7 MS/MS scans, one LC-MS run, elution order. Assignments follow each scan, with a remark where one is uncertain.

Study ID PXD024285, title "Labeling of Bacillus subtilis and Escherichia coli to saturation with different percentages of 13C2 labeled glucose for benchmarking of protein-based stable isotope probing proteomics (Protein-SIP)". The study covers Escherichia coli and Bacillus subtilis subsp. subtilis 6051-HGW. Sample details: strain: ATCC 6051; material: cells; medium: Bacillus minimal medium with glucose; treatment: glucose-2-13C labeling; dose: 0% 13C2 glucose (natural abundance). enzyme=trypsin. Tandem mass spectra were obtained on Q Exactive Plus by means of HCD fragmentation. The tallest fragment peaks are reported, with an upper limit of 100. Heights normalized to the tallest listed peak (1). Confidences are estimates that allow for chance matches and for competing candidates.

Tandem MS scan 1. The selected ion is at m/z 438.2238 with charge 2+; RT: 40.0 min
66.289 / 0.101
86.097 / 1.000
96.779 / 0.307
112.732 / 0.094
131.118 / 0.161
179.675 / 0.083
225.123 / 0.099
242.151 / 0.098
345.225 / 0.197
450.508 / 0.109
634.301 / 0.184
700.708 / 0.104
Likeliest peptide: LQC[Carbamidomethyl]EGLR [fairly confident]
Matched intensity: 62%
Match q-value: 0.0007
Observed mass: 874.433 Da
Assigned peaks: {"86.10": "imm L/I", "225.12": "b2-NH3", "242.15": "b2", "345.23": "y3", "634.30": "y5"}

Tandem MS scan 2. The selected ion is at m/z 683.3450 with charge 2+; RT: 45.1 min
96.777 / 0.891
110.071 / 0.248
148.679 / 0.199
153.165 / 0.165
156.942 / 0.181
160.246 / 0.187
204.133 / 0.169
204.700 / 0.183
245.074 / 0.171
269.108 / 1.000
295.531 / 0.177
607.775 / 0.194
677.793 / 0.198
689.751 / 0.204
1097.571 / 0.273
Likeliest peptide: MHTVTQTSLYGK [tentative]
Observed mass: 1364.675 Da
Assigned peaks: {"110.07": "imm H", "204.13": "y2", "269.11": "b2", "1097.57": "y10"}

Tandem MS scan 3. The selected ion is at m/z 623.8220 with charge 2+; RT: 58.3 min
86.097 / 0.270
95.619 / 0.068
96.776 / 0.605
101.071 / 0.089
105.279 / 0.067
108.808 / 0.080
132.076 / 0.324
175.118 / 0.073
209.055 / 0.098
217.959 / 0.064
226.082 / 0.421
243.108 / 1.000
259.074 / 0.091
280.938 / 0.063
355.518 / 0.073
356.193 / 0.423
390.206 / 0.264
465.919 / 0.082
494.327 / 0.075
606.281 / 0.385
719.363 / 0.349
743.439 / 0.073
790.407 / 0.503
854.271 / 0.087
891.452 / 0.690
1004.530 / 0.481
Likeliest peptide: NQLTAITDASGR [confident]
Matched intensity: 73%
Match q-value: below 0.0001
Observed mass: 1245.629 Da
Assigned peaks: {"86.10": "imm L/I", "101.07": "imm Q", "175.12": "y1", "226.08": "b2-NH3", "243.11": "b2", "356.19": "b3", "390.21": "y4", "606.28": "y6", "719.36": "y7", "790.41": "y8", "891.45": "y9", "1004.53": "y10"}

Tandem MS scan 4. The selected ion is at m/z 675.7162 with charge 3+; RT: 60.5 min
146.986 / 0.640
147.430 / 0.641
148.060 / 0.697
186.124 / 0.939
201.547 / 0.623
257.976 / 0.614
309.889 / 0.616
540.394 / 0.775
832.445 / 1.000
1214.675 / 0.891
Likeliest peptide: GKGIVLNEPSVVALDKNSGK [tentative]
Observed mass: 2024.127 Da
Assigned peaks: {"186.12": "b2", "832.45": "y8", "1214.68": "y12"}

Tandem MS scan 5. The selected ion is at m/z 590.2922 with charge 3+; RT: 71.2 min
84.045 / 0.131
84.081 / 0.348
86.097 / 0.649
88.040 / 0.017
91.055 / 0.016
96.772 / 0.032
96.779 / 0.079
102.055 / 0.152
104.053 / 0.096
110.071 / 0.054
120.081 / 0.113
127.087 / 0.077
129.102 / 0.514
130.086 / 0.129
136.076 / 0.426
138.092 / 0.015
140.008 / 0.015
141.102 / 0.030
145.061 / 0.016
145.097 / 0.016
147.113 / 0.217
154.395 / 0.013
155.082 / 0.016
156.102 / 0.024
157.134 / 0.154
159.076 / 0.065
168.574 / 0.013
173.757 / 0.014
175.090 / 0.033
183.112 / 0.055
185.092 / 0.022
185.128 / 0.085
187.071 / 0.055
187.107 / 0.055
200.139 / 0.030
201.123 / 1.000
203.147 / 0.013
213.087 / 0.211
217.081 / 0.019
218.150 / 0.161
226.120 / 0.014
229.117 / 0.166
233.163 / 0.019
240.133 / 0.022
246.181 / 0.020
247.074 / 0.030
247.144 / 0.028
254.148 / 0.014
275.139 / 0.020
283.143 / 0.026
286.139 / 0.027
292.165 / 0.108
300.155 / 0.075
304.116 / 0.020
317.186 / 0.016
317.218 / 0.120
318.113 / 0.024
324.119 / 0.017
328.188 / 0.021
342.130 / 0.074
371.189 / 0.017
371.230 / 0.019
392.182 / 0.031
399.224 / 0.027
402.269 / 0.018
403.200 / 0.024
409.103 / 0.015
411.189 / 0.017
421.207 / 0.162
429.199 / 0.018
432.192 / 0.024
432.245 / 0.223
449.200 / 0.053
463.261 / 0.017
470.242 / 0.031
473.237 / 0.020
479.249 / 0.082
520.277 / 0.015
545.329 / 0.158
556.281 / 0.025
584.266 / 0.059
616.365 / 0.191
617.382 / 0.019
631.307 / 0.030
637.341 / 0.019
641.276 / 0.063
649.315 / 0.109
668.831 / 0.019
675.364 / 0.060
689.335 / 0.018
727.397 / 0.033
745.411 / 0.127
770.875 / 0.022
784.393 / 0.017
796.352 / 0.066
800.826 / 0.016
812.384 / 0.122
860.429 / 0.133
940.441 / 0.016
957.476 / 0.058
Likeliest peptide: DLYKEYPDEAIDVAK [confident]
Matched intensity: 80%
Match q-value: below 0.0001
Observed mass: 1767.855 Da
Assigned peaks: {"84.05": "imm E-H2O", "84.08": "imm K-NH3", "86.10": "imm L/I", "88.04": "a1", "102.06": "imm E", "129.10": "y1-H2O", "130.09": "y1-NH3", "136.08": "imm Y", "147.11": "y1", "157.13": "internal-AI-CO", "185.09": "internal-PD-CO", "185.13": "internal-AI", "200.14": "y2-H2O", "201.12": "a2", "213.09": "internal-PD", "218.15": "y2", "229.12": "b2", "286.14": "internal-DVA", "292.17": "internal-YK", "300.16": "internal-AID", "317.22": "y3", "324.12": "internal-PDE-H2O", "328.19": "internal-IDV", "342.13": "internal-PDE", "392.18": "b3", "399.22": "internal-AIDV", "403.20": "internal-YKE-H2O", "421.21": "internal-YKE", "429.20": "internal-DEAI", "432.25": "y4", "470.24": "y9-H2O^2", "479.25": "y9^2", "520.28": "b4", "545.33": "y5", "584.27": "internal-YKEY", "616.37": "y6", "631.31": "b5-H2O", "641.28": "internal-PDEAID", "649.32": "b5", "727.40": "y7-H2O", "745.41": "y7", "770.88": "y13^2", "812.38": "b6", "860.43": "y8", "957.48": "y9"}

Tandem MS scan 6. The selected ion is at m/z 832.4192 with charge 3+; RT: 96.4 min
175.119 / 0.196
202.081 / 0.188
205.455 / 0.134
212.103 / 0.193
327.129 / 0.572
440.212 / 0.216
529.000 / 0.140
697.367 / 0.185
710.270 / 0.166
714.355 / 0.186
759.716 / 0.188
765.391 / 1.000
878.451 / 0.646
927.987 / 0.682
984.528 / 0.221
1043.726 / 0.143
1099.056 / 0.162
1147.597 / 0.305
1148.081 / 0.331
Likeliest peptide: SNPNDLVTNIDKETEKFFIDR [fairly confident]
Matched intensity: 81%
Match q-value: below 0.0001
Observed mass: 2494.236 Da
Assigned peaks: {"175.12": "y1", "202.08": "b2", "212.10": "internal-NP", "327.13": "internal-PND", "440.21": "internal-PNDL", "697.37": "y5", "714.36": "y11^2", "765.39": "y19^3", "878.45": "y14^2", "927.99": "y15^2", "984.53": "y16^2", "1099.06": "y18^2", "1147.60": "y19^2"}

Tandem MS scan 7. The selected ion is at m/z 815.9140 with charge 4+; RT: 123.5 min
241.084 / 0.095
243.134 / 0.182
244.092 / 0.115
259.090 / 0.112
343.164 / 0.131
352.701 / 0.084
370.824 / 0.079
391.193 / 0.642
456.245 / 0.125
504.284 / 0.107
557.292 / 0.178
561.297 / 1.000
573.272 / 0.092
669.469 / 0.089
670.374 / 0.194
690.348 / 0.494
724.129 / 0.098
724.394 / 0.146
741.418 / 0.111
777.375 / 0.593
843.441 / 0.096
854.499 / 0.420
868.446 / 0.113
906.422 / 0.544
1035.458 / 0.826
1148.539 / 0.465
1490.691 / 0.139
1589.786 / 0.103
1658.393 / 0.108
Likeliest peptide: TLENVLAIYNNPVMVVGDAVIEESEGITDR [fairly confident]
Matched intensity: 90%
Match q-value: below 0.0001
Observed mass: 3259.627 Da
Assigned peaks: {"241.08": "internal-EE-H2O", "243.13": "internal-LE", "244.09": "internal-EN", "259.09": "internal-EE", "343.16": "internal-ENV", "391.19": "y3", "456.25": "internal-LENV", "504.28": "y4", "557.29": "b5", "561.30": "y5", "670.37": "b6", "690.35": "y6", "724.39": "b7-NH3", "741.42": "b7", "777.38": "y7", "854.50": "b8", "906.42": "y8", "1035.46": "y9", "1148.54": "y10", "1490.69": "y14", "1589.79": "y15"}